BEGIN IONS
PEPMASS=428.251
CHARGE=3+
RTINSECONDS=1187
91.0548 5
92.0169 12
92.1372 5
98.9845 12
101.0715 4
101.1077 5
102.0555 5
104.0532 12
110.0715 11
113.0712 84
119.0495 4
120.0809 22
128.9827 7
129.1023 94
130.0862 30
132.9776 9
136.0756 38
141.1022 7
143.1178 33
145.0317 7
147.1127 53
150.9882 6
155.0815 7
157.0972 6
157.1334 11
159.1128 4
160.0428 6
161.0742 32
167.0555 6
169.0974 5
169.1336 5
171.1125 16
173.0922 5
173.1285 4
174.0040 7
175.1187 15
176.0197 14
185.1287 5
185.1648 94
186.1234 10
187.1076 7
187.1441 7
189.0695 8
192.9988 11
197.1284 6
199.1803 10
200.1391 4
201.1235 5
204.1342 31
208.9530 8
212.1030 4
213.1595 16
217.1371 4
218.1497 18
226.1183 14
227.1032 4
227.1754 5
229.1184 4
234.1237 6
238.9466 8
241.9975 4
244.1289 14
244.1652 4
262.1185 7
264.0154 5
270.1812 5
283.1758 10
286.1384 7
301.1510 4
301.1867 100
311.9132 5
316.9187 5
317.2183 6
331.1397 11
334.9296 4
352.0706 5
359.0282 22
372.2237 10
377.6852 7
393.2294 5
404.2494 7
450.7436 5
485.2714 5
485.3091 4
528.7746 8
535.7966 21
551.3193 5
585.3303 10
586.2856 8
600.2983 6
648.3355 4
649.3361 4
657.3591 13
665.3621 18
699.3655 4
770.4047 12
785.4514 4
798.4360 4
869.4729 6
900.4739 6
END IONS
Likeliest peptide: IVGLDKGDIAPGK [almost certain]
Modifications: none
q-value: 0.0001
Residues the ladder does not order: G7-D8
Interpreted peaks:
147.1127  y1
204.1342  y2
301.1867  y3
372.2237  y4
485.3091  y5
657.3591  y7
785.4514  y8
393.2294  y8 2+
900.4739  y9
450.7436  y9 2+
535.7966  y11 2+
585.3303  y12 2+
213.1595  b2
270.1812  b3
798.4360  b8
129.1023  y1-H2O
130.0862  y1-NH3
186.1234  y2-H2O
187.1076  y2-NH3
283.1758  y3-H2O
185.1648  a2
226.1183  int(APG)
286.1384  int(GLD)
301.1510  int(DKG)
101.1077  K immonium

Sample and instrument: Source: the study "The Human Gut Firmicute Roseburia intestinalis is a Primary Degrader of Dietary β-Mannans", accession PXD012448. The sample originates from Roseburia intestinalis L1-82. Mid-exponential cultures; bead-beating lysis, TCA precipitation, SDS-PAGE cut into five slices, in-gel tryptic digestion, C18 ZipTip desalting; nanoLC-MS/MS on Q Exactive; MaxQuant label-free quantification. Sample details: strain: L1-82; genome: PRJNA30005; medium: YCFA with 0.5% glucose; time: mid-exponential phase. For digestion, trypsin was used. Fragmentation by HCD; spectra measured on Q Exactive.